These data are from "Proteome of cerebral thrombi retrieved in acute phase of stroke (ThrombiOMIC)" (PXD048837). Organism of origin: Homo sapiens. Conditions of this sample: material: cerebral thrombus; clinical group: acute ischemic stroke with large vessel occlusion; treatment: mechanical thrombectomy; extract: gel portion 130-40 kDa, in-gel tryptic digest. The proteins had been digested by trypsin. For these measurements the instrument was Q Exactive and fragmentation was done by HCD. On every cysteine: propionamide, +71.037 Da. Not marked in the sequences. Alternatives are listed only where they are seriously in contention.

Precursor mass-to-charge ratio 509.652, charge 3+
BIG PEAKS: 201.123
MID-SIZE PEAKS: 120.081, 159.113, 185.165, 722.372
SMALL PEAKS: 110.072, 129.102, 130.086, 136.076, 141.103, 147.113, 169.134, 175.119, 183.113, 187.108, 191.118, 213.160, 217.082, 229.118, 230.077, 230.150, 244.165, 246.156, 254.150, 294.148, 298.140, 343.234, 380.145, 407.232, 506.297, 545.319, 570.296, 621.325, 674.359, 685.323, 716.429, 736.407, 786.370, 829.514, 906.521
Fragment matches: 110.072 imm(H); 129.102 y1-H2O; 130.086 y1-NH3; 147.113 y1; 185.165 a2; 213.160 b2; 736.407 y7; 906.521 y9
Match: VIVIPVGIGPHANLK
Estimated probability: 0.90
Chemical formula: C72H123N19O17; Monoisotopic mass: 1525.9344 Da; Backbone bonds with an ion: 4 of 14; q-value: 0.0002; Protein match: von Willebrand factor (VWF, P04275); Protein positions: 1409-1423; Order not fixed by the main ion series: V1-I2, V3-V6, G7-I8, G9-L14